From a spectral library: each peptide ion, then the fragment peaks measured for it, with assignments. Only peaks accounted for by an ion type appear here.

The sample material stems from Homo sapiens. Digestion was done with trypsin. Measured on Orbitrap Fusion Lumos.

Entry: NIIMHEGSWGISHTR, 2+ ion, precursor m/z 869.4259
1. 159.090 / 0.18 Imm-W
2. 175.117 / 0.15 y1
3. 200.138 / 0.84 a2
4. 228.132 / 0.77 b2
5. 267.106 / 0.14 int HE
6. 269.105 / 0.15 int MH
7. 276.167 / 0.11 y2
8. 341.216 / 0.58 b3
9. 500.254 / 0.19 y4
10. 633.797 / 0.49 y11^2
11. 699.321 / 0.25 y12^2
12. 738.356 / 0.19 b6
13. 755.859 / 0.27 y13^2
14. 860.407 / 0.12 prec-18^2
15. 860.908 / 0.33 prec-17^2
16. 943.468 / 0.12 y8
17. 1000.485 / 0.98 y9
18. 1129.527 / 0.95 y10
19. 1266.583 / 1.00 y11
20. 1397.625 / 0.83 y12
21. 1510.707 / 0.26 y13
How sure: secure